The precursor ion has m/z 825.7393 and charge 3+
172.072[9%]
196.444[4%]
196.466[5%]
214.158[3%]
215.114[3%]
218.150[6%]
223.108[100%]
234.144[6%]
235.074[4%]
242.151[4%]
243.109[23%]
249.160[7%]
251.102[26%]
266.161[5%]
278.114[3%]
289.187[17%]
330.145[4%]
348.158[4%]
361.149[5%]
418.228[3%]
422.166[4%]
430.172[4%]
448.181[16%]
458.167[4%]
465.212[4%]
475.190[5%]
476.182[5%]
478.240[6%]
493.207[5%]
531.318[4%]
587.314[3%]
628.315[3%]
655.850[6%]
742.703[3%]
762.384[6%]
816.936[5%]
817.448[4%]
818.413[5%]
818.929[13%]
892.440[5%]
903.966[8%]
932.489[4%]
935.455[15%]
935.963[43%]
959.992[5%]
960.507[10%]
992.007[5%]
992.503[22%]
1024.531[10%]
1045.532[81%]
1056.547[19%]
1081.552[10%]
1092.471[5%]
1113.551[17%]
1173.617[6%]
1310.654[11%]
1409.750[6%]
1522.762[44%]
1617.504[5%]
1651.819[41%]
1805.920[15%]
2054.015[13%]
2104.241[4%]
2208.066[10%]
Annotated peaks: {"223.108": "a_2", "1045.532": "y_10", "1522.762": "y_14", "251.102": "b_2", "243.109": "internal NGA", "289.187": "y_3", "1805.920": "y_17-CH4SO", "935.455": "y_17^2", "2054.015": "y_19", "2208.066": "y_21-NH3", "172.072": "internal NG", "1173.617": "y_11", "218.150": "y_2", "655.850": "y_12^2", "478.240": "internal PDHK", "493.207": "b_5", "992.007": "y_18^2", "266.161": "y_5^2", "475.190": "b_5-H2O", "476.182": "b_5-NH3", "422.166": "b_4", "242.151": "internal GAI", "235.074": "internal SM[Oxidation]", "531.318": "y_5", "348.158": "internal ISM[Oxidation]", "330.145": "internal ISM[Oxidation]-H2O", "278.114": "internal YN", "587.314": "y_11^2", "418.228": "y_4", "628.315": "internal PC[Carbamidomethyl]GTVL"}
Putative peptide: SYNGAISM[Oxidation]LPDHKPC[Carbamidomethyl]GTVLEAAK [firm]
Modifications: oxidation on M8 and carbamidomethylation on C15; Calculated monoisotopic mass: 2474.1934 Da; Matched intensity: 58%; Cleavages seen: 12 of 22; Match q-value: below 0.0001; Species: Sordaria macrospora; Order not shown by the fragments: S1-Y2, N3-G4, S7-L9, P10-D11, P14-V18, A22-K23

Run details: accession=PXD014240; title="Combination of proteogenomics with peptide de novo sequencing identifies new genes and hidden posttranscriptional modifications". organism=Sordaria macrospora. Recorded for this sample: strain: R19027 (wild type); genotype: wild type; genome: PRJNA391581; material: mycelium; time: 7 days; medium: BMM liquid medium; method: trypsin digestion, pH 8. Peptides were generated by digestion with trypsin.